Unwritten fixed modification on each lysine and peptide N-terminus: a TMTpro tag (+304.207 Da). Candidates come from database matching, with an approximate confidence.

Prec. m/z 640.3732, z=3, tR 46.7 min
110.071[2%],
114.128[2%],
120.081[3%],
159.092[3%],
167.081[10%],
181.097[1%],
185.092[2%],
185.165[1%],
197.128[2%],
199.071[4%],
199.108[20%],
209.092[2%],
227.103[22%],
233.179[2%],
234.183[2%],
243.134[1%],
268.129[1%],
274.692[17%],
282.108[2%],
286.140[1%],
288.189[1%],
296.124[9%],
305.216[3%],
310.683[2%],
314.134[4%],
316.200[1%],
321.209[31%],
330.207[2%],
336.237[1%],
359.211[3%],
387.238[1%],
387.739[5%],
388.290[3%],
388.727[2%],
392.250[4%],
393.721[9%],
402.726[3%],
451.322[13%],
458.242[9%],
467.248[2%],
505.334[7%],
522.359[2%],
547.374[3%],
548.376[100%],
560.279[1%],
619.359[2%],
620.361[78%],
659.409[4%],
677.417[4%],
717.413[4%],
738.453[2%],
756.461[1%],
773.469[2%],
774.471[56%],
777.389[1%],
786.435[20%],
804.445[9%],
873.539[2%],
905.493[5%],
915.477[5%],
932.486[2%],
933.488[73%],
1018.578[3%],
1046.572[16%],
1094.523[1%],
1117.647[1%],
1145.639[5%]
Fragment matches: 451.322 = y1; 548.376 = y2; 274.692 = y2++; 677.417 = y3; 774.471 = y4; 387.739 = y4++; 873.539 = y5; 392.250 = b1; 505.334 = b2; 620.361 = b3; 717.413 = b4; 804.445 = b5; 933.488 = b6; 1046.572 = b7; 1145.639 = b8; 659.409 = y3-H2O; 330.207 = y3-H2O++; 756.461 = y4-H2O; 786.435 = b5-H2O; 915.477 = b6-H2O; 905.493 = a6; 1018.578 = a7; 1117.647 = a8; 167.081 = int PS-H2O; 185.092 = int PS; 197.128 = int VP; 199.108 = int PE-CO; 209.092 = int PE-H2O; 227.103 = int PE; 243.134 = int EI; 296.124 = int PSE-H2O; 314.134 = int PSE; 305.216 = tag ion
Potential peptides:
#1 SIDPSEIVPEPK 99%
Modified residues: only the fixed ones
Molecular formula: C74[13C]14H145N15[15N]4O27
Calculated mass: 1918.0908 Da
Precursor error: +3.6 ppm
Intensity explained: 83%
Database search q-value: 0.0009
Observed mass: 1918.098 Da

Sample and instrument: Biological source: Mus musculus. Experimental condition: extract: streptavidin-enriched biotinylated proteins; fraction: fraction 4. Digestion: trypsin. Ion dissociation was performed by HCD.